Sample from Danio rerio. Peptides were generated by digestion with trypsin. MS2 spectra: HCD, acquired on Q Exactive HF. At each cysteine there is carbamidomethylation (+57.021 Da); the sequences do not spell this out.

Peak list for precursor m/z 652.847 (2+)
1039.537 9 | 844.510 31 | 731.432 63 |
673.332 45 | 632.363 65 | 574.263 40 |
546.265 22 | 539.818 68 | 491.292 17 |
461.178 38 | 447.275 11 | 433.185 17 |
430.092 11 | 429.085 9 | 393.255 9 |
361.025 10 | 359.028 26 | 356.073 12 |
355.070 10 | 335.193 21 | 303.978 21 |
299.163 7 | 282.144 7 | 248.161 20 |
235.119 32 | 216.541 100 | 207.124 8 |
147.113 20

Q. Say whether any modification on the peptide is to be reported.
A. Yes. Modification(s): cyclisation to pyroglutamate on the N-terminus.

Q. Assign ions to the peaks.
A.
- y1 +K, 147.113
- y2 +T, 248.161
- y3 +S, 335.193
- y6 +PSI, 632.363
- y7 +V, 731.432
- y8 +I, 844.510
- y9²⁺ +H, 491.292
- y10²⁺ +P, 539.818
- b4, 461.178
- b5 +I, 574.263
- b6 +V, 673.332
- a4, 433.185
- a5, 546.265
- PH-CO internal, 207.124
- PH internal, 235.119
- PHIV internal, 447.275

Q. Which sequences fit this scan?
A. [-17.0265]-QDPHIVPSISTK, probability 99%

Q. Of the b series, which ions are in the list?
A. b4, b5 and b6.

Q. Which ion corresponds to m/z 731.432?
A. m/z 731.432 is y7: the last 7 residues (VPSISTK), charge 1+.

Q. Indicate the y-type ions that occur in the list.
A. y1, y2, y3, y6, y7, y8, y9 and y10.

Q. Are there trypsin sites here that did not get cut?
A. Missed cleavages: none.